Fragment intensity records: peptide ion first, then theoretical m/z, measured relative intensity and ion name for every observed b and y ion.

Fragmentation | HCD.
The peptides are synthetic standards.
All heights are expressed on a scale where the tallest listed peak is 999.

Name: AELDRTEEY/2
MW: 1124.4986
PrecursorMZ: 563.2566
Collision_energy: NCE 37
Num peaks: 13
182.08 524 y1
201.09 537 b2
311.12 20 y2
314.17 15 b3
429.20 14 b4
585.30 89 b5
686.35 46 b6
697.32 234 y5
812.34 415 y6
815.39 273 b7
925.43 999 y7
944.43 192 b8
1054.47 101 y8

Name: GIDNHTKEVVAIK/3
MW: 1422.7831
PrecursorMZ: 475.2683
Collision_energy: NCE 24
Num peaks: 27
147.11 44 y1
171.11 70 b2
260.20 17 y2
286.14 13 b3
331.23 21 y3
383.70 4 b7^2
393.76 5 y7^2
430.30 28 y4
444.28 25 y8^2
448.22 29 b8^2
497.75 29 b9^2
512.81 43 y9^2
529.37 22 y5
537.24 15 b5
547.29 12 b10^2
569.83 77 y10^2
582.80 34 b11^2
627.35 999 y11^2
638.29 9 b6
639.35 11 b12^2
658.41 35 y6
766.38 5 b7
786.51 10 y7
887.56 15 y8
895.43 4 b8
994.50 16 b9
1164.60 4 b11

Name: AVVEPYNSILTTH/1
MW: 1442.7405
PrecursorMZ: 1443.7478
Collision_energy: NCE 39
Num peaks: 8
156.08 999 y1
171.11 578 b2
257.12 458 y2
270.18 399 b3
358.17 257 y3
399.22 129 b4
471.26 163 y4
584.34 64 y5

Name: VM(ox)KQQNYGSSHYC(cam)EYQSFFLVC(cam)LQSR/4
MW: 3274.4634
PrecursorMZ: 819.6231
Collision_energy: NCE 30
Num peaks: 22
175.12 112 y1
247.11 48 b2
262.15 117 y2
332.17 37 y5^2
373.19 41 b6^2
381.70 40 y6^2
390.21 190 y3
438.24 29 y7^2
503.29 226 y4
663.32 974 y5
673.95 95 b16^3
702.96 86 b17^3
762.39 999 y6
864.86 213 b14^2
875.48 569 y7
946.39 203 b15^2
1010.42 137 b16^2
1022.55 499 y8
1053.94 203 b17^2
1127.47 203 b18^2
1201.00 142 b19^2
1256.65 100 y10